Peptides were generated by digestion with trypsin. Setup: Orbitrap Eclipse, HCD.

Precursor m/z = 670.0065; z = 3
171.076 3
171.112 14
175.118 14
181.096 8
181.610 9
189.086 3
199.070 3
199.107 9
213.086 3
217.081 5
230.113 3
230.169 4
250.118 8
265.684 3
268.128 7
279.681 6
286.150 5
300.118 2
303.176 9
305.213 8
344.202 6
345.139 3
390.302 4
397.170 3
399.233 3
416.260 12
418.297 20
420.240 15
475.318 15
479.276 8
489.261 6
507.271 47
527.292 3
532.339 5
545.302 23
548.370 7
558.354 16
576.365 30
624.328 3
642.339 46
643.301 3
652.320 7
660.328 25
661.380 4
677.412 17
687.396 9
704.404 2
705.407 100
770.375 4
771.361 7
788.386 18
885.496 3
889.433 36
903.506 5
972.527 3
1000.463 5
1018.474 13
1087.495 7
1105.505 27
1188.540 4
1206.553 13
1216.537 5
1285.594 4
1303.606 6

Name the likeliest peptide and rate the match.
(+304.21)-LGTEPTSETQDELQR (confidence 0.99)

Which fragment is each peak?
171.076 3 TS-H2O internal
171.112 14 PT-CO internal
175.118 14 y1
181.096 8 PT-H2O internal
181.610 9 unknown
189.086 3 TS internal
199.070 3 SE-H2O internal
199.107 9 PT internal
213.086 3 unknown
217.081 5 SE internal
230.113 3 TQ internal
230.169 4 unknown
250.118 8 unknown
265.684 3 unknown
268.128 7 unknown
279.681 6 unknown
286.150 5 y2-NH3
300.118 2 unknown
303.176 9 y2
305.213 8 tag ion
344.202 6 unknown
345.139 3 TQD internal
390.302 4 a1
397.170 3 unknown
399.233 3 y3-NH3
416.260 12 y3
418.297 20 b1
420.240 15 unknown
475.318 15 b2
479.276 8 unknown
489.261 6 unknown
507.271 47 unknown
527.292 3 y4-H2O
532.339 5 unknown
545.302 23 y4
548.370 7 a3
558.354 16 b3-H2O
576.365 30 b3
624.328 3 unknown
642.339 46 unknown
643.301 3 y5-NH3
652.320 7 unknown
660.328 25 y5
661.380 4 unknown
677.412 17 a4
687.396 9 b4-H2O
704.404 2 unknown
705.407 100 b4
770.375 4 y6-H2O
771.361 7 y6-NH3
788.386 18 y6
885.496 3 b6-H2O
889.433 36 y7
903.506 5 b6
972.527 3 b7-H2O
1000.463 5 y8-H2O
1018.474 13 y8
1087.495 7 y9-H2O
1105.505 27 y9
1188.540 4 y10-H2O
1206.553 13 y10
1216.537 5 unknown
1285.594 4 y11-H2O
1303.606 6 y11